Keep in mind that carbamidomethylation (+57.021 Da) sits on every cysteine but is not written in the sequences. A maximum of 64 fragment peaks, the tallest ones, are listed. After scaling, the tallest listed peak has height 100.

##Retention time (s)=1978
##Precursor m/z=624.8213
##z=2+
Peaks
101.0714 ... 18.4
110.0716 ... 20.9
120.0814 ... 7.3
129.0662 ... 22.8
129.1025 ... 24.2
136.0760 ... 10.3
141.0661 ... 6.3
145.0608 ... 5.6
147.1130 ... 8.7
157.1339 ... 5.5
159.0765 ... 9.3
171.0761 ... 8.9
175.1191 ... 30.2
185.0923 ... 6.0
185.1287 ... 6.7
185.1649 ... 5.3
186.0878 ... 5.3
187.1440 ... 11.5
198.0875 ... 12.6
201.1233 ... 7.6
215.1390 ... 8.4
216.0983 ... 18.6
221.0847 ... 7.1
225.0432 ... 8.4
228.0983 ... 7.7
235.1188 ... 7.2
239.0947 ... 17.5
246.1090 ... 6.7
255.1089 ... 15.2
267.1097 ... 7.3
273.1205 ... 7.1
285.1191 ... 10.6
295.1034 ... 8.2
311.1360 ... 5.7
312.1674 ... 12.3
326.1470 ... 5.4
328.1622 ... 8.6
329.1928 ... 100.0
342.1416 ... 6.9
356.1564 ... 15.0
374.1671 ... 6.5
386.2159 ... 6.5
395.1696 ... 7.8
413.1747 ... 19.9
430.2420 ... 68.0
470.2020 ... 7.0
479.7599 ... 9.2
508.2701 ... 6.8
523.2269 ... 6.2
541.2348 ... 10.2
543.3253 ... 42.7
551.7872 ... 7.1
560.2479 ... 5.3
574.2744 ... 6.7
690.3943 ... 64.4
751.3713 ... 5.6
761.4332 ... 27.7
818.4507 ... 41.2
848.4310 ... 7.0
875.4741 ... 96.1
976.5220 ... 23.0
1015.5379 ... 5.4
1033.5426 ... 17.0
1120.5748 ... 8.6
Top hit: GASGTGGAFLTPGR
Conf.: 99%
PTMs: none
Molecular formula: C53H85N17O18
Precursor mass error: +1.8 ppm
Intensity explained: 76%
Cleavages seen: 11 of 13
Taxon: Frankia alni
Precursor neutral mass: 1247.628 Da
Residues whose order the peaks leave open: G1-A2, P12-G13
Marked peaks:
* 101.0714 = a2
* 120.0814 = Imm-F
* 129.0662 = b2
* 141.0661 = internal-AS-H2O
* 145.0608 = internal-SG
* 159.0765 = internal-AS
* 175.1191 = y1
* 186.0878 = internal-GGA
* 187.1440 = internal-LT-CO
* 198.0875 = b3-H2O
* 215.1390 = internal-LT
* 216.0983 = b3
* 228.0983 = internal-SGT-H2O
* 246.1090 = internal-SGT
* 255.1089 = b4-H2O
* 273.1205 = b4
* 312.1674 = y3-NH3
* 329.1928 = y3
* 356.1564 = b5-H2O
* 374.1671 = b5
* 413.1747 = b6-H2O
* 430.2420 = y4
* 470.2020 = b7-H2O
* 479.7599 = y10-H2O^2
* 508.2701 = y11-H2O^2
* 541.2348 = b8-H2O
* 543.3253 = y5
* 551.7872 = y12-H2O^2
* 690.3943 = y6
* 761.4332 = y7
* 818.4507 = y8
* 875.4741 = y9
* 976.5220 = y10
* 1015.5379 = y11-H2O
* 1033.5426 = y11
* 1120.5748 = y12

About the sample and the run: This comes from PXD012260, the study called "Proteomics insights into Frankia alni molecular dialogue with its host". The sample material stems from Frankia alni ACN14a. Experimental condition: strain: ACN14a. Enzyme: trypsin. Mass spectrometer used: Q Exactive.